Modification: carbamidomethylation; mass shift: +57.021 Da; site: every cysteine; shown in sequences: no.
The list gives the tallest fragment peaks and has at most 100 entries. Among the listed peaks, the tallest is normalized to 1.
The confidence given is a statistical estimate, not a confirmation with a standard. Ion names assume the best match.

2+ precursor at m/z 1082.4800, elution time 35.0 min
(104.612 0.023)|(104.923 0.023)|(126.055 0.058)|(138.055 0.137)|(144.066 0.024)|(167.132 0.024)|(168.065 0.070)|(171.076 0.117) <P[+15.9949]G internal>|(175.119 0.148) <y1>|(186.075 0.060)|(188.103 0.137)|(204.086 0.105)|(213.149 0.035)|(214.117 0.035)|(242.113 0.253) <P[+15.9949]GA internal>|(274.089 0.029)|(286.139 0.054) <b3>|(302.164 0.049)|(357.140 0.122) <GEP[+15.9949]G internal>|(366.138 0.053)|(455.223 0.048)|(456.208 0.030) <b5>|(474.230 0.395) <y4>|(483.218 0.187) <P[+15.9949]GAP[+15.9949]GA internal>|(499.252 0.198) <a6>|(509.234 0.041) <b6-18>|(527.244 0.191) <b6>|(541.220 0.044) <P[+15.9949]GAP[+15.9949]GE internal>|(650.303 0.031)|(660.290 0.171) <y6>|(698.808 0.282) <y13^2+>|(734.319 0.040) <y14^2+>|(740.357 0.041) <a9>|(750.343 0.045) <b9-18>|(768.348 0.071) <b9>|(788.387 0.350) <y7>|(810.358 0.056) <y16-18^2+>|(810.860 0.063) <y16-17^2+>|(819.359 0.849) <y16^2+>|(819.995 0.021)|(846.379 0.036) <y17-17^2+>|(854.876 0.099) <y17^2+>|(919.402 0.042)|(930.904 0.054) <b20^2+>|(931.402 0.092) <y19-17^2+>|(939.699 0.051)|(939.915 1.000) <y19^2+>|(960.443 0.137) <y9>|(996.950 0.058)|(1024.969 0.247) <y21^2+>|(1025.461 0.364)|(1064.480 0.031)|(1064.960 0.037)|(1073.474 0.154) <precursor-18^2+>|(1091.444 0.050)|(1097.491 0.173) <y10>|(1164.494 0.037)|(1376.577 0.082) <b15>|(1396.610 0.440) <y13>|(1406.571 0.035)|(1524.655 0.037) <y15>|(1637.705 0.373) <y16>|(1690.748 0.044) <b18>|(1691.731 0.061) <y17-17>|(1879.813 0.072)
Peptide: DGLP[+15.9949]GAP[+15.9949]GAP[+15.9949]GEHGDKGEP[+15.9949]GER (fair, 75%) or another sequence or form (speculative, 25%)
Observed mass: 2162.945 Da

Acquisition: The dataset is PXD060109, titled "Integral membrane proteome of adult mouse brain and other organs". The sample was taken from Mus musculus. Recorded for this sample: genotype: wild type; material: lung; extract: integral membrane fraction (carbonate-extracted); time: adult. The protease used was trypsin.